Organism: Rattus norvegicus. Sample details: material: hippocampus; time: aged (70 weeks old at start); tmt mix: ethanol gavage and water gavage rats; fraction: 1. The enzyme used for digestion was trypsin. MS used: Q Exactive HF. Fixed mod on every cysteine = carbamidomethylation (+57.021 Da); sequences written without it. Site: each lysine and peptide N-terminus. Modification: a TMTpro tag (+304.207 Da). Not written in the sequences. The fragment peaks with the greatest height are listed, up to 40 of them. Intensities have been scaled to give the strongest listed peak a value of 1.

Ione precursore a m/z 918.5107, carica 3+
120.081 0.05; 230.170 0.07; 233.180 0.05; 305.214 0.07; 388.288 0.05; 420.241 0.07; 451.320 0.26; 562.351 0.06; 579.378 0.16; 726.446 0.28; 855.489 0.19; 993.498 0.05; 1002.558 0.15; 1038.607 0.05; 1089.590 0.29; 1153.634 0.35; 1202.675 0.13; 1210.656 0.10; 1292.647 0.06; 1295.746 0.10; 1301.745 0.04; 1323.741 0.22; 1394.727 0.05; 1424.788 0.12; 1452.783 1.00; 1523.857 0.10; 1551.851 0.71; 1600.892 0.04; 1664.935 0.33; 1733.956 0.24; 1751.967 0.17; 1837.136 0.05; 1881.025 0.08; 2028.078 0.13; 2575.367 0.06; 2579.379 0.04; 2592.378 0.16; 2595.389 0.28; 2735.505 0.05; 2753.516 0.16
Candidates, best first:
  DKGEDGLEVLSFEFQK (prob. 0.99)
Formula: C106[13C]21H200N22[15N]6O38
Calculated monoisotopic mass: 2752.5105 Da
Explained intensity: 85%
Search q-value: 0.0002
From protein: Endoplasmic reticulum transmembrane helix translocase (Atp13a1, A6KAB6)
Protein's organism: Rattus norvegicus
Annotated peaks: 1452.78 b8, 1551.85 b9, 1153.63 b5, 1664.94 b10, 1089.59 y6, 726.45 y3, 451.32 y1, 1733.96 b11-H2O, 1323.74 b7, 855.49 y4, 1751.97 b11, 579.38 y2, 2753.52 parent, 1002.56 y5, 2028.08 b13, 1202.68 y7, 1424.79 a8, 1295.75 a7, 1210.66 b6, 1523.86 a9, 1881.03 b12-H2O, 420.24 b1, 305.21 cleaved tag, 562.35 y2-NH3, 120.08 imm. F, 1038.61 b4, 1600.89 y11, 1301.75 y8